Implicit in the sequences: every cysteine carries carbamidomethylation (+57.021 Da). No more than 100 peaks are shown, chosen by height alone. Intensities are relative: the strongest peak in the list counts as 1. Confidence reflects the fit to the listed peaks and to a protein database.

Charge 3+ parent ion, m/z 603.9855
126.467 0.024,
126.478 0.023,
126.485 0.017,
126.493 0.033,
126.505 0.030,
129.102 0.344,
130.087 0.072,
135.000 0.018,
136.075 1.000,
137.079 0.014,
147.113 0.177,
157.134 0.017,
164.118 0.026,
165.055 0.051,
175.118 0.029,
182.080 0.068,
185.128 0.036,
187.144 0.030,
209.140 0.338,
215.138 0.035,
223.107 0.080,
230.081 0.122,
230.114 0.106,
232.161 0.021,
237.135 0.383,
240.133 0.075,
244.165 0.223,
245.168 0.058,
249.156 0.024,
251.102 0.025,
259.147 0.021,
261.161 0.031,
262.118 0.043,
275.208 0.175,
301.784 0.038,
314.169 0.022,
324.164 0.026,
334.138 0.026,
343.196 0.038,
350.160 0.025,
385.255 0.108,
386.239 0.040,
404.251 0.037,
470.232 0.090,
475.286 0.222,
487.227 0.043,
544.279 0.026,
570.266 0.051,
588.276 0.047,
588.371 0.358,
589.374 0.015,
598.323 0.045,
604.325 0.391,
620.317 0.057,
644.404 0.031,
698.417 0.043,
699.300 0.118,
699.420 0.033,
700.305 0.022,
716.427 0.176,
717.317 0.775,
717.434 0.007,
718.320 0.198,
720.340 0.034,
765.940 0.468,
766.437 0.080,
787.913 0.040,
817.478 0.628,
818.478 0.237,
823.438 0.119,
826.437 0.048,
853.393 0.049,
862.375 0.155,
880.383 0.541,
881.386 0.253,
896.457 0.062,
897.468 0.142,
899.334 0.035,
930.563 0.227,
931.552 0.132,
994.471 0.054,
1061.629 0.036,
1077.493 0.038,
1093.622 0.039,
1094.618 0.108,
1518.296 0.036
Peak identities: {"147.11": "y_1", "275.21": "y_2", "404.25": "y_3", "475.29": "y_4", "588.37": "y_5", "716.43": "y_6", "817.48": "y_7", "930.56": "y_8", "1093.62": "y_9", "237.14": "b_2", "324.16": "b_3", "487.23": "b_4", "588.28": "b_5", "717.32": "b_6", "880.38": "b_7", "129.10": "y_1-H2O", "130.09": "y_1-NH3", "386.24": "y_3-H2O", "698.42": "y_6-H2O", "570.27": "b_5-H2O", "699.30": "b_6-H2O", "350.16": "b_6-H2O 2+", "862.38": "b_7-H2O", "209.14": "a_2", "157.13": "int. LA-CO", "185.13": "int. LA", "187.14": "int. LT-CO", "215.14": "int. LT", "223.11": "int. SY-CO", "230.11": "int. TQ", "251.10": "int. SY", "314.17": "int. LAE", "343.20": "int. LTQ", "136.08": "Y immonium", "137.08": "Y immonium isotope", "589.37": "y_5 isotope", "699.42": "y_6-H2O isotope", "700.31": "b_6-H2O isotope", "717.43": "y_6 isotope", "718.32": "b_6 isotope", "818.48": "y_7 isotope", "881.39": "b_7 isotope"}
Possible peptides: {"HVSYTEYLTQLAEKK": "almost certain, 99%"}
PTMs: none | Elemental formula: C82H128N20O26 | Calculated monoisotopic mass: 1808.9309 Da | Mass error: +2.1 ppm | Explained intensity: 69% | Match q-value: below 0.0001 | From protein: Hyaluronan/mRNA-binding protein domain-containing protein (SMACR_05296, A0A8S8ZNC7) | Protein's organism: Sordaria macrospora | Observed mass: 1808.935 Da

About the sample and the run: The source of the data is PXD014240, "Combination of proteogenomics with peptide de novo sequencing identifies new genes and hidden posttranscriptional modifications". In terms of species, the sample is from Sordaria macrospora. Sample conditions: strain: R19027 (wild type); genotype: wild type; genome: PRJNA391581; material: mycelium; time: 7 days; medium: BMM liquid medium; method: trypsin digestion, pH 8. Proteolysis: trypsin.